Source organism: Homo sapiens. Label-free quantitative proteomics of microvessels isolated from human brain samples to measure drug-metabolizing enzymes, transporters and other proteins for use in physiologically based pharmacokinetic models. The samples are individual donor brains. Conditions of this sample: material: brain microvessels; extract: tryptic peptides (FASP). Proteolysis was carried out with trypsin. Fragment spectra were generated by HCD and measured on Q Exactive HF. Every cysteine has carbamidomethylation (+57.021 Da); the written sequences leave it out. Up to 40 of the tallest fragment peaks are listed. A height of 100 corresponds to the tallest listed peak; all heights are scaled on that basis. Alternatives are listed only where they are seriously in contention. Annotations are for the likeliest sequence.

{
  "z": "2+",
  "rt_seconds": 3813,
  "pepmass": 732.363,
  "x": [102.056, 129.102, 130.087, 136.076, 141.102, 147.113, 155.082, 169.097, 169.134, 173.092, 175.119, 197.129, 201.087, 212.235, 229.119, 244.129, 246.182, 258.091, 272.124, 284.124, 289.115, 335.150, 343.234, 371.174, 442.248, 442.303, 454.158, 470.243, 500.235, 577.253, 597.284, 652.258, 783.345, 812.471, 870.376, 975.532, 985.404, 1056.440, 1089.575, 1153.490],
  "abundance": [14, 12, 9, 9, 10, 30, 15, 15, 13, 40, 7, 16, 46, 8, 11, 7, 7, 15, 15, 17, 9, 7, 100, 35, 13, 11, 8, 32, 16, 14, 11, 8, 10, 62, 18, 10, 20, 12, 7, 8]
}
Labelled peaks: 102.056 E immonium, 129.102 y1-H2O, 130.087 y1-NH3, 136.076 Y immonium, 147.113 y1, 169.134 int VP-CO, 173.092 a2, 197.129 int VP, 201.087 b2, 246.182 y2, 258.091 int PC, 289.115 int SSN, 343.234 y3, 371.174 int PCL, 442.303 y4, 470.243 int PCLV, 652.258 b6, 812.471 y7, 975.532 y8, 1089.575 y9
Peptide: AESSNYPCLVPVK 99%
Modifications: only the fixed ones
Monoisotopic mass: 1462.7126 Da
Explained intensity: 67%
Bonds covered: 8 of 12
Source protein: Carbonic anhydrase 4 (CA4, P22748)
Protein's organism: Homo sapiens
Peptide ends: one end was not made by the enzyme
Stretches of unproven order: A1-E2, P7-L9